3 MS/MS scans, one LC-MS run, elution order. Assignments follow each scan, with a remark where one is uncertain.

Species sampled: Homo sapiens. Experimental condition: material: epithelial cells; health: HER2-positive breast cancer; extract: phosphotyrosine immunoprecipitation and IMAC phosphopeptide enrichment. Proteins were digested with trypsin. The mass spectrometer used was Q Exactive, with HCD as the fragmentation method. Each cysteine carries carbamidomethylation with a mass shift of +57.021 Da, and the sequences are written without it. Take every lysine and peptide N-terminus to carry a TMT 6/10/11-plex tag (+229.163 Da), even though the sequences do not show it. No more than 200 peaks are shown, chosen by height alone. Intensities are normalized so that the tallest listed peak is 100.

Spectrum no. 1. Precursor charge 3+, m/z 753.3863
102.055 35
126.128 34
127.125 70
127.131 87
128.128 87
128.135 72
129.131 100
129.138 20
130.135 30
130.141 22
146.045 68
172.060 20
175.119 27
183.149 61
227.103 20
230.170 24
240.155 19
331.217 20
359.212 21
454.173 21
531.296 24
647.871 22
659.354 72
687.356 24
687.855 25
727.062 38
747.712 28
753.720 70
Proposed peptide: EATQPEPIY[Phospho]AESTKR
Match probability: 60%
Other contenders: EATQPEPIYAES[Phospho]TKR (prob. 20%); EATQPEPIYAEST[Phospho]KR (prob. 10%)
Ions assigned, taking the likeliest candidate:
m/z 175.119: y1
m/z 687.356: y9 2+
m/z 359.212: b1
m/z 531.296: b3
m/z 659.354: b4
m/z 331.217: a1
m/z 747.712: prec-NH3 3+
m/z 454.173: internal-PIY[Phospho]
m/z 102.055: E immonium
m/z 230.170: cleaved tag
m/z 126.128: reporter
m/z 127.125: reporter
m/z 127.131: reporter
m/z 128.128: reporter
m/z 128.135: reporter
m/z 129.131: reporter
m/z 129.138: reporter
m/z 130.135: reporter
m/z 130.141: reporter
m/z 687.855: y9 2+ 13C

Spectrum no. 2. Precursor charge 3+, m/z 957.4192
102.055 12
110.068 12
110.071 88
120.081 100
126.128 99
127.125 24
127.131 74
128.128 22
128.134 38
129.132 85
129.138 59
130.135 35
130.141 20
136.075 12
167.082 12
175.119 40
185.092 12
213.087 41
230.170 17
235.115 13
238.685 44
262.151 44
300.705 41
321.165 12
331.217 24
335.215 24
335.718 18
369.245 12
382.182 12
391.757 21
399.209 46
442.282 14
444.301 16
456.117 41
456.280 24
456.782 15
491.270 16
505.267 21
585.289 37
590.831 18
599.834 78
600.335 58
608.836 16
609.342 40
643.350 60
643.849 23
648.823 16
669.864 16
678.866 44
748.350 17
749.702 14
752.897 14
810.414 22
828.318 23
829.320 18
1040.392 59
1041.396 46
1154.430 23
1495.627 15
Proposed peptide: TLRS[Phospho]LEATDSAFDNPDY[Phospho]WHSR
Match probability: 99%
Elemental formula: C116[13C]4H179N32[15N]O45P2; Order taken from the database: S4-E6, A7-D9, S10-D13, P15-D16
Ions assigned:
m/z 175.119: y1
m/z 262.151: y2
m/z 399.209: y3
m/z 585.289: y4
m/z 828.318: y5
m/z 1040.392: y7
m/z 1154.430: y8
m/z 331.217: b1
m/z 444.301: b2
m/z 300.705: b3 2+
m/z 505.267: b6 2+
m/z 648.823: b9 2+
m/z 382.182: y3-NH3
m/z 335.215: b4-H3PO4 2+
m/z 391.757: b5-H3PO4 2+
m/z 456.280: b6-H3PO4 2+
m/z 599.834: b9-H3PO4 2+
m/z 643.350: b10-H3PO4 2+
m/z 678.866: b11-H3PO4 2+
m/z 185.092: internal-PD-CO
m/z 213.087: internal-PD
m/z 456.117: internal-PDY[Phospho]
m/z 102.055: E immonium
m/z 110.071: H immonium
m/z 120.081: F immonium
m/z 136.075: Y immonium
m/z 230.170: cleaved tag
m/z 126.128: reporter
m/z 127.125: reporter
m/z 127.131: reporter
m/z 128.128: reporter
m/z 128.134: reporter
m/z 129.132: reporter
m/z 129.138: reporter
m/z 130.135: reporter
m/z 130.141: reporter
m/z 335.718: b4-H3PO4 2+ 13C
m/z 456.782: b6-H3PO4 2+ 13C
m/z 600.335: b9-H3PO4 2+ 13C
m/z 643.849: b10-H3PO4 2+ 13C
m/z 829.320: y5 13C
m/z 1041.396: y7 13C

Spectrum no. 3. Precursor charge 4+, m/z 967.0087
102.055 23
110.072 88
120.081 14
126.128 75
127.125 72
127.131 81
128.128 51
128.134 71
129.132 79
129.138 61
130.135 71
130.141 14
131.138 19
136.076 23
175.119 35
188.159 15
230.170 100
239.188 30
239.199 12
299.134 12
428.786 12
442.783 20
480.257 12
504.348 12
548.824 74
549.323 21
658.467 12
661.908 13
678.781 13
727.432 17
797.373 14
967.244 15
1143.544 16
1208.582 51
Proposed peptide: AKPEPDILEEEKIY[Phospho]AYPSNITSETGFR
Match probability: 45%
Other contenders: AKPEPDILEEEKIYAY[Phospho]PSNITSETGFR (prob. 40%)
Ions assigned, taking the likeliest candidate:
m/z 175.119: y1
m/z 480.257: y4
m/z 797.373: y7
m/z 1208.582: y11
m/z 658.467: b2
m/z 442.783: b4 2+
m/z 548.824: b6 2+
m/z 661.908: b8 2+
m/z 727.432: b13 3+
m/z 299.134: internal-PSN
m/z 102.055: E immonium
m/z 120.081: F immonium
m/z 136.076: Y immonium
m/z 230.170: cleaved tag
m/z 126.128: reporter
m/z 127.125: reporter
m/z 127.131: reporter
m/z 128.128: reporter
m/z 128.134: reporter
m/z 129.132: reporter
m/z 129.138: reporter
m/z 130.135: reporter
m/z 130.141: reporter
m/z 131.138: reporter
m/z 549.323: b6 2+ 13C